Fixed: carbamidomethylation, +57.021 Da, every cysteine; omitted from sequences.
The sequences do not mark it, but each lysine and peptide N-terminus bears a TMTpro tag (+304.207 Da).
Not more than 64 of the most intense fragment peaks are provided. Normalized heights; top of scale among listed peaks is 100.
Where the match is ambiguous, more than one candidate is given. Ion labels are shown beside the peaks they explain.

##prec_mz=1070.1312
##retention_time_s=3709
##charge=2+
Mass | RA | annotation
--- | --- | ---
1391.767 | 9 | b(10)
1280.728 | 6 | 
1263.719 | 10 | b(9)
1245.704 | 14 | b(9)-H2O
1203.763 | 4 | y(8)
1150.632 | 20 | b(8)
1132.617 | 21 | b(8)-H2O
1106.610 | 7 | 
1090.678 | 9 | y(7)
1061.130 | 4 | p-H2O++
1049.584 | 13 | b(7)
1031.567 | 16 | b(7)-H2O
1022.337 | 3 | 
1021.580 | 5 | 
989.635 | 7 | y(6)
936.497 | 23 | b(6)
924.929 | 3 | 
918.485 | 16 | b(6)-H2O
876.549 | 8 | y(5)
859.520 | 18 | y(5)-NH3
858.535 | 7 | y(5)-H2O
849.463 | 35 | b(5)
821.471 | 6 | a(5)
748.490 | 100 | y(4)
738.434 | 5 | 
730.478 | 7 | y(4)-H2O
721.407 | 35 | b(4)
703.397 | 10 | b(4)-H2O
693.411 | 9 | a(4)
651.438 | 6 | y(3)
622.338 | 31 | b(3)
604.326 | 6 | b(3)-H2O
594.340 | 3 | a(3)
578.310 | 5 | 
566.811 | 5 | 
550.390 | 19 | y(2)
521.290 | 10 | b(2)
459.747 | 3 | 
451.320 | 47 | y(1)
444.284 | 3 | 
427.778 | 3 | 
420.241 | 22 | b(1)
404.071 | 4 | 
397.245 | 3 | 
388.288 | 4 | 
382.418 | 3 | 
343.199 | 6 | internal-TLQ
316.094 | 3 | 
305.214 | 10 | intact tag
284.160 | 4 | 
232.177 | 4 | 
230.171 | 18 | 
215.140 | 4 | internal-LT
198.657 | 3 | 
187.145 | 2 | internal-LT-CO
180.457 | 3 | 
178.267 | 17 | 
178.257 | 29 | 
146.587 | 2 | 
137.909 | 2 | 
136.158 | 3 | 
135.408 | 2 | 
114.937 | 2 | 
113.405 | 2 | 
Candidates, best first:
#1 DTTVQSLTLQPTVK (almost certain)
PTMs: only the fixed ones | Precursor mass error: +1.6 ppm | Matched intensity: 78% | Bond coverage: 13 of 13 | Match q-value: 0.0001 | Species: Mus musculus | Residues the ladder does not order: none

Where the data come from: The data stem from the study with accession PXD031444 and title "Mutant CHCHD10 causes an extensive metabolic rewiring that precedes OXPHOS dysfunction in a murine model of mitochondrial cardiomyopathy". Source species: Mus musculus. Sample conditions: material: heart. The proteins had been digested by trypsin. The spectra come from Orbitrap Fusion Lumos, and fragmentation was by HCD.